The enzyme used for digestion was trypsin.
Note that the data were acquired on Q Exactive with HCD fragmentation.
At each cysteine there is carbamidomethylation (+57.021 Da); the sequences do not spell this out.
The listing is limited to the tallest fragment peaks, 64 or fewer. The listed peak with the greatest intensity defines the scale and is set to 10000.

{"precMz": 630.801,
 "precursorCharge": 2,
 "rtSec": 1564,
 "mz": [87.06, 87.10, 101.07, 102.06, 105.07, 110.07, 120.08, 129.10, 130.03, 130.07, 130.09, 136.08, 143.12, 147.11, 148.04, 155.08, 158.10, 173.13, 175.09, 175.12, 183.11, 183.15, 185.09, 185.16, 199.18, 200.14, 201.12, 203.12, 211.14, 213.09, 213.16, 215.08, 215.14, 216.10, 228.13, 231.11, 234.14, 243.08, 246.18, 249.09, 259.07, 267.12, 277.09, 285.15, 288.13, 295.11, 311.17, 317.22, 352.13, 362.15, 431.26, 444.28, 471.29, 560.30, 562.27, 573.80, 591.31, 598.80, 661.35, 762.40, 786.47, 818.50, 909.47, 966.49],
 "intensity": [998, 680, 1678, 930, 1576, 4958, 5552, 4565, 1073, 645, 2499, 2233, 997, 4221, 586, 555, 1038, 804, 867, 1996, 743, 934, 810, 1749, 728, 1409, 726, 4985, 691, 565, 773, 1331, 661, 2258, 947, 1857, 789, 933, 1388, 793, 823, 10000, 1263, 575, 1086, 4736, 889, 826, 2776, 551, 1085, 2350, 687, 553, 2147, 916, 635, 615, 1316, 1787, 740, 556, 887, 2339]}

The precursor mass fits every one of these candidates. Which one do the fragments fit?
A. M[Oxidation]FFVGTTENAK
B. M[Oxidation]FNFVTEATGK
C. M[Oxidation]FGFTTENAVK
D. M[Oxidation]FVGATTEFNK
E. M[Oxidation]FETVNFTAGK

Answer: C

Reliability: 0.99
Ions assigned:
147.11  y_1
246.18  y_2
317.22  y_3
431.26  y_4
560.30  y_5
661.35  y_6
762.40  y_7
909.47  y_8
966.49  y_9
295.11  b_2
352.13  b_3
129.10  y_1-H2O
130.09  y_1-NH3
231.11  b_2-CH4SO
288.13  b_3-CH4SO
267.12  a_2
598.80  precursor-CH4SO^2
285.15  internal NAV
87.06  immonium N
102.06  immonium E
120.08  immonium F